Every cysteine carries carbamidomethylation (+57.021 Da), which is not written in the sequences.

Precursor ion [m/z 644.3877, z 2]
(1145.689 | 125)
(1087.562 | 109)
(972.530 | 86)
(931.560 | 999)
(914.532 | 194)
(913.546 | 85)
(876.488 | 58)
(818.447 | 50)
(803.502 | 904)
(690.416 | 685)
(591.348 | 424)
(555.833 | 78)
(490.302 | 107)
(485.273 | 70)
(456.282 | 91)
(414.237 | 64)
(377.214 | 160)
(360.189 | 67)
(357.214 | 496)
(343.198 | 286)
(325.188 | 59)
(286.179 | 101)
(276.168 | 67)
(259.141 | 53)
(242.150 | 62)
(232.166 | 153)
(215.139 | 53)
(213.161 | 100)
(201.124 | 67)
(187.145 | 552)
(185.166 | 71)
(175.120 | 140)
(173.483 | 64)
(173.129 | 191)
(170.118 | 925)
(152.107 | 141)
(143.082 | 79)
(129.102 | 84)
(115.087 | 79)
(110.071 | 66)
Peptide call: AAK(+86.04)QLVTITTR - very likely
Chemical formula: C56H102N16O18 | Theoretical neutral mass: 1286.7558 Da | Precursor mass error: +3.9 ppm | Cleavages seen: 9 of 10 | Species: Mus musculus | Observed mass: 1286.761 Da | Order not fixed by the main ion series: none
Explained peaks: 115.087 = a2; 143.082 = b2; 173.129 = internal VT-CO; 175.120 = y1; 185.166 = internal LV-CO; 187.145 = internal TI-CO; 201.124 = internal VT; 213.161 = internal LV; 215.139 = internal TI; 242.150 = internal QL; 259.141 = y2-NH3; 276.168 = y2; 286.179 = internal AK(+86.04); 343.198 = internal K(+86.04)Q; 357.214 = b3; 360.189 = y3-NH3; 377.214 = y3; 414.237 = internal AK(+86.04)Q; 456.282 = b8++; 485.273 = b4; 490.302 = y4; 591.348 = y5; 690.416 = y6; 803.502 = y7; 913.546 = y8-H2O; 914.532 = y8-NH3; 931.560 = y8; 1145.689 = y9

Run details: Sample: Mus musculus. The study examines how lactate accumulating during the ischemia stage of ischemic stroke affects brain injury through protein lysine lactylation. Label-free proteome and lactylproteome profiling compared mouse ischemic cortex from sham mice, mice after 6 h ischemia, and mice after 1.5 h ischemia plus 24 h reperfusion, with three replicates per group. Protease used: trypsin. Mass spectrometer: Q Exactive Plus. Fragmentation method: HCD.